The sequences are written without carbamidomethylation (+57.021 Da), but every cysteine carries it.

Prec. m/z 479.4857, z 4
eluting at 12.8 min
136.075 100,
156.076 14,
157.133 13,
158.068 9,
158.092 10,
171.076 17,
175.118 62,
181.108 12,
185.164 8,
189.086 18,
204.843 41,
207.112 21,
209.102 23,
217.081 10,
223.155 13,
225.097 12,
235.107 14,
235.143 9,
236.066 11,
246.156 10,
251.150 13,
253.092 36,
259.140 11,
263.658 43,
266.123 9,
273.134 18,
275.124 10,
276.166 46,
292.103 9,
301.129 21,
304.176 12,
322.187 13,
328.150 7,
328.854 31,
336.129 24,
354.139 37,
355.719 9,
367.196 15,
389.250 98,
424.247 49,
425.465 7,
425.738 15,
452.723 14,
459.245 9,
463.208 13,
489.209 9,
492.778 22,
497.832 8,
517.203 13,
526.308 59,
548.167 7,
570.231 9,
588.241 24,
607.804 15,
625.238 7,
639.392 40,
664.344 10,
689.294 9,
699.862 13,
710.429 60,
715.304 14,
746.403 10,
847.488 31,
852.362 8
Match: TDHYALDDHHALHLTR, 99%
Modified residues: none
Elemental formula: C83H123N27O26
Calculated mass: 1913.9133 Da
Matched intensity: 80%
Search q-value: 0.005
Taxon: Mus musculus
Neutral mass: 1913.914 Da
Termini: one end was not made by the enzyme
Fragment assignments: y1 = 175.118, y2 = 276.166, y3 = 389.250, y4 = 526.308, y4^2 = 263.658, y5 = 639.392, y6 = 710.429, y6^2 = 355.719, y7 = 847.488, y7^2 = 424.247, y8^2 = 492.778, y8^3 = 328.854, y9^3 = 367.196, y10^2 = 607.804, y11^2 = 664.344, y12^2 = 699.862, y14^4 = 425.465, b2 = 217.081, b3 = 354.139, b4 = 517.203, b5 = 588.241, y1-NH3 = 158.092, y2-NH3 = 259.140, b3-H2O = 336.129, b5-H2O = 570.231, a2 = 189.086, a4 = 489.209, HA-CO internal = 181.108, YA-CO internal = 207.112, HA internal = 209.102, LH-CO internal = 223.155, DH-CO internal = 225.097, YA internal = 235.107, LH internal = 251.150, DH internal = 253.092, HY-CO internal = 273.134, HH internal = 275.124, HY internal = 301.129, HAL internal = 322.187, HHAL internal = 459.245, imm Y = 136.075

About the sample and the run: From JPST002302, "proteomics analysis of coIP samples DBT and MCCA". Derived from Mus musculus. The sample: treatment: anti-MCCA antibody pull-down. Protease used: trypsin. MS instrument: Q Exactive | fragmentation: HCD.